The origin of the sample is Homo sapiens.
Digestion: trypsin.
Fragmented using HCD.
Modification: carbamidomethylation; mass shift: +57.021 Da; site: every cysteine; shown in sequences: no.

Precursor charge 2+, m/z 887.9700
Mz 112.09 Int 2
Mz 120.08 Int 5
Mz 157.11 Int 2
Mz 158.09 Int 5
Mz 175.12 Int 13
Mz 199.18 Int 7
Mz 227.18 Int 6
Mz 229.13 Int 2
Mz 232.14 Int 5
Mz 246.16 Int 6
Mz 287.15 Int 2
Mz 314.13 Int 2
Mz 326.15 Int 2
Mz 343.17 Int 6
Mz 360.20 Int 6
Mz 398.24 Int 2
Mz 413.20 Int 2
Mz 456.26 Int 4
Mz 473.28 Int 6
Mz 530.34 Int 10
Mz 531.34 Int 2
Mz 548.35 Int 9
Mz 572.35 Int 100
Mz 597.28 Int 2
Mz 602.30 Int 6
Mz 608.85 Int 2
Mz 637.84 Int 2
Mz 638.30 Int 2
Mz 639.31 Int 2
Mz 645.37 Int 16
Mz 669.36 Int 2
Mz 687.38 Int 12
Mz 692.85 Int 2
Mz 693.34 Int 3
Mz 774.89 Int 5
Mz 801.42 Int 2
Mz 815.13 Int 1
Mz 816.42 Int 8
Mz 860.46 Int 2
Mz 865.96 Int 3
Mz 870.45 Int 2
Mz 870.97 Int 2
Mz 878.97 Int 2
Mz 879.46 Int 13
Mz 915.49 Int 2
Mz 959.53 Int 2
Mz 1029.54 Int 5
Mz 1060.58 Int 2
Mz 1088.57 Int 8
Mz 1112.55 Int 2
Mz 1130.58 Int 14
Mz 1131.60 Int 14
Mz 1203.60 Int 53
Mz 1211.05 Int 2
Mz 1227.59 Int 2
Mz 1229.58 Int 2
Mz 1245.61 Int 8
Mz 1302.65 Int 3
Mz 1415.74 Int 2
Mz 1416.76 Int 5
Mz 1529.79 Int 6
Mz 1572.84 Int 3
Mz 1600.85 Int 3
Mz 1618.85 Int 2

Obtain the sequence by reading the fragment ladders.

For the precursor at m/z 887.9700 in charge state 2+, the neutral mass is 1773.925 Da.

For the y series, read from the C-terminus and start from water plus a proton (19.018):
y1 175.12: +156.10 = R
y2 246.16: +71.04 = A
y3 360.20: +114.04 = N
y4 473.28: +113.08 = L/I
y5 572.35: +99.07 = V
y6 687.38: +115.03 = D
y7 816.42: +129.04 = E
y8 915.49: +99.07 = V
y9 1029.54: +114.05 = N
y10 1130.58: +101.04 = T
y11 1245.61: +115.03 = perhaps D
From the final y ion to the whole peptide (MH+): 529.32 = a stretch that the mass alone does not identify

Stepping through the b ions from the N-terminus, beginning from a proton (1.007):
b2 227.18: +226.17 = perhaps L/I + L/I
b4 530.34: +303.16 = a gap that fits F + R (order open)
b5 645.37: +115.03 = perhaps D
b7 860.46: +215.09 = a gap that fits N + T, or Q + S (order open)
b8 959.53: +99.07 = V
b9 1088.57: +129.04 = E
b10 1203.60: +115.03 = D
b12 1415.74: +212.14 = a gap that fits L/I + V (order open)
b13 1529.79: +114.05 = N
Between the last b ion and the whole peptide (MH+ - H2O): 227.13 = a gap that fits A + R, or L/I + N, or Q + V (order open)

Result: [226.17 Da][303.16 Da][115.03 Da]TNVEDVLNAR, incomplete where a mass is shown. I and L are not distinguished.

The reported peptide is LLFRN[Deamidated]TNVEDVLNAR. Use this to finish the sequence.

The gap of 226.17 is LL, calculated 226.168.
The gap of 303.16 is FR, calculated 303.170.
The gap of 115.03 is N[Deamidated], calculated 115.027.
Its calculated mass is 1773.937 Da, and the precursor gives 1773.925.

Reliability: fairly confident, 90%
Labelled peaks: 112.09 = R-17 immonium, 120.08 = F immonium, 157.11 = y1-18, 158.09 = y1-17, 175.12 = y1, 199.18 = a2, 227.18 = b2, 229.13 = y2-17, 246.16 = y2, 343.17 = y3-17, 360.20 = y3, 398.24 = int VLNA, 456.26 = y4-17, 473.28 = y4, 530.34 = b4, 572.35 = y5, 602.30 = b10(2+), 645.37 = b5, 669.36 = y6-18, 687.38 = y6, 692.85 = y12-17(2+), 693.34 = y12-17(2+)+i, 774.89 = y13(2+), 816.42 = y7, 860.46 = b7, 878.97 = prec-18(2+), 879.46 = prec-17(2+), 915.49 = y8, 959.53 = b8, 1029.54 = y9, 1060.58 = a9, 1088.57 = b9, 1130.58 = y10, 1203.60 = b10, 1227.59 = y11-18, 1245.61 = y11, 1415.74 = b12, 1529.79 = b13, 1572.84 = a14, 1600.85 = b14